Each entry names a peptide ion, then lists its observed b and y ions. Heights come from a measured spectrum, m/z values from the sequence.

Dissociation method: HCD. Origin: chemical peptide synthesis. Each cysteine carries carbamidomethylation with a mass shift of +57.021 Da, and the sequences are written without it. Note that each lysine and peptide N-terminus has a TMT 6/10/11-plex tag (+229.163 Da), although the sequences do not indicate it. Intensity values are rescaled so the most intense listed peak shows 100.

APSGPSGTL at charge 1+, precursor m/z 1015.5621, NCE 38
	(233.15 2) = y2
	(290.17 2) = y3
	(301.21 100) = b1
	(377.20 1) = y4
	(398.26 10) = b2
	(474.26 21) = y5
	(485.29 24) = b3
	(531.28 14) = y6
	(542.31 24) = b4
	(618.31 4) = y7
	(639.37 1) = b5
	(715.36 27) = y8
	(726.40 6) = b6
	(783.42 5) = b7
	(884.47 3) = b8

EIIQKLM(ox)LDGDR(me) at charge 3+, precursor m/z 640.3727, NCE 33
	(189.13 72) = y1
	(304.16 5) = y2
	(359.21 14) = b1
	(361.18 100) = y3
	(472.30 9) = b2
	(476.21 19) = y4
	(535.85 18) = b5²⁺
	(585.38 8) = b3
	(589.29 7) = y5
	(592.39 18) = b6²⁺
	(603.84 5) = y8²⁺
	(665.91 18) = b7²⁺
	(667.87 4) = y9²⁺
	(713.44 6) = b4
	(722.45 17) = b8²⁺
	(724.41 5) = y10²⁺
	(779.97 57) = b9²⁺
	(780.95 22) = y11²⁺
	(808.48 4) = b10²⁺
	(865.99 40) = b11²⁺

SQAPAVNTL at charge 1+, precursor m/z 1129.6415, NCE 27
	(317.20 6) = b1
	(347.19 2) = y3
	(445.26 26) = b2
	(446.26 1) = y4
	(516.30 100) = b3
	(613.35 4) = b4
	(614.35 35) = y6
	(684.39 36) = b5
	(685.39 11) = y7
	(783.46 69) = b6
	(813.45 4) = y8
	(897.50 33) = b7
	(998.55 26) = b8

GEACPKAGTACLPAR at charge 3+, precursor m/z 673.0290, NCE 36
	(175.12 70) = y1
	(287.19 7) = b1
	(343.21 22) = y3
	(416.23 28) = b2
	(456.29 6) = y4
	(487.27 22) = b3
	(551.31 45) = b6²⁺
	(586.83 31) = b7²⁺
	(615.34 25) = b8²⁺
	(616.32 12) = y5
	(647.30 38) = b4
	(665.86 17) = b9²⁺
	(685.89 47) = y11²⁺
	(687.36 18) = y6
	(701.38 35) = b10²⁺
	(765.91 16) = y12²⁺
	(781.40 100) = b11²⁺
	(788.41 9) = y7
	(801.43 34) = y13²⁺
	(837.94 54) = b12²⁺
	(845.43 33) = y8
	(865.95 6) = y14²⁺
	(886.47 11) = b13²⁺
	(916.47 37) = y9
	(921.98 39) = b14²⁺
	(1370.78 10) = y11

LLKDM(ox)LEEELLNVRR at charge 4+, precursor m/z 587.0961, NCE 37
	(175.12 75) = y1
	(329.21 12) = y5²⁺
	(343.25 25) = b1
	(385.75 88) = y6²⁺
	(407.30 12) = b3²⁺
	(450.27 38) = y7²⁺
	(464.82 100) = b4²⁺
	(514.80 38) = y8²⁺
	(538.33 38) = b5²⁺
	(544.33 25) = y4
	(594.87 25) = b6²⁺
	(635.86 12) = y10²⁺
	(657.42 12) = y5
	(659.40 25) = b7²⁺
	(723.92 25) = b8²⁺
	(724.42 38) = b14³⁺
	(788.44 50) = b9²⁺

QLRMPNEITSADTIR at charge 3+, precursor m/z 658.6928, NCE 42
	(175.12 100) = y1
	(288.20 12) = y2
	(314.21 30) = b3²⁺
	(358.23 38) = b1
	(379.73 4) = b4²⁺
	(389.25 76) = y3
	(471.31 16) = b2
	(485.28 11) = b6²⁺
	(504.28 5) = y4
	(549.80 52) = b7²⁺
	(575.31 8) = y5
	(606.34 9) = b8²⁺
	(627.41 4) = b3
	(656.87 10) = b9²⁺
	(662.35 17) = y6
	(700.38 10) = b10²⁺
	(735.90 3) = b11²⁺
	(763.39 24) = y7
	(793.41 25) = b12²⁺
	(808.92 2) = y14²⁺
	(876.48 11) = y8
	(900.48 3) = b14²⁺
	(1005.52 3) = y9
	(1098.59 5) = b7
	(1119.56 5) = y10
	(1216.62 9) = y11
	(1347.66 3) = y12

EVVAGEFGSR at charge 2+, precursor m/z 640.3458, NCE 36
	(175.12 48) = y1
	(262.15 6) = y2
	(319.17 8) = y3
	(359.21 98) = b1
	(458.28 78) = b2
	(466.24 75) = y4
	(557.35 69) = b3
	(595.28 4) = y5
	(628.39 45) = b4
	(652.30 21) = y6
	(685.41 50) = b5
	(723.34 38) = y7
	(814.45 100) = b6
	(822.41 45) = y8
	(921.48 60) = y9
	(961.52 13) = b7
	(1018.54 10) = b8
	(1105.57 17) = b9

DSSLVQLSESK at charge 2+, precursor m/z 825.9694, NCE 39
	(345.20 74) = b1
	(376.28 36) = y1
	(432.23 24) = b2
	(463.31 52) = y2
	(519.26 70) = b3
	(592.35 18) = y3
	(632.35 100) = b4
	(679.38 59) = y4
	(731.41 69) = b5
	(792.47 37) = y5
	(859.47 67) = b6
	(920.53 43) = y6
	(972.56 24) = b7
	(1019.59 29) = y7
	(1059.59 13) = b8
	(1132.68 8) = y8
	(1188.63 9) = b9
	(1219.71 5) = y9
	(1275.66 6) = b10
	(1306.74 19) = y10

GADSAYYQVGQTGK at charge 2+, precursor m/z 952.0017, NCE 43
	(287.19 20) = b1
	(358.23 16) = b2
	(376.28 16) = y1
	(433.30 30) = y2
	(473.26 100) = b3
	(534.34 23) = y3
	(560.29 47) = b4
	(631.32 57) = b5
	(662.40 5) = y4
	(719.42 24) = y5
	(794.39 43) = b6
	(818.49 9) = y6
	(946.55 3) = y7
	(957.45 17) = b7
	(1085.51 12) = b8
	(1109.62 3) = y8
	(1184.58 2) = b9
	(1241.60 1) = b10

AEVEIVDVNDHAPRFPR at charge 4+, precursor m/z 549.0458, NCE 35
	(175.12 5) = y1
	(272.17 4) = y2
	(301.21 4) = b1
	(336.70 2) = y5²⁺
	(372.22 3) = y6²⁺
	(403.55 3) = y10³⁺
	(419.24 3) = y3
	(430.25 30) = b2
	(440.75 79) = y7²⁺
	(441.89 2) = y11³⁺
	(474.91 3) = y12³⁺
	(498.26 5) = y8²⁺
	(529.32 36) = b3
	(555.28 21) = y9²⁺
	(604.82 39) = y10²⁺
	(658.36 100) = b4
	(662.33 66) = y11²⁺
	(672.39 5) = y5
	(711.87 38) = y12²⁺
	(768.41 9) = y13²⁺
	(771.45 31) = b5
	(832.93 1) = y14²⁺
	(870.51 1) = b6
	(880.49 1) = y7
	(985.54 4) = b7

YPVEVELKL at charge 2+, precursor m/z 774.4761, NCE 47
	(366.25 20) = y4²⁺
	(393.23 100) = b1
	(489.36 40) = y2
	(490.29 16) = b2
	(589.35 12) = b3
	(602.44 23) = y3
	(718.40 28) = b4
	(731.49 12) = y4
	(817.47 7) = b5
	(830.55 6) = y5
	(946.51 8) = b6
	(959.60 5) = y6
	(1155.72 4) = y8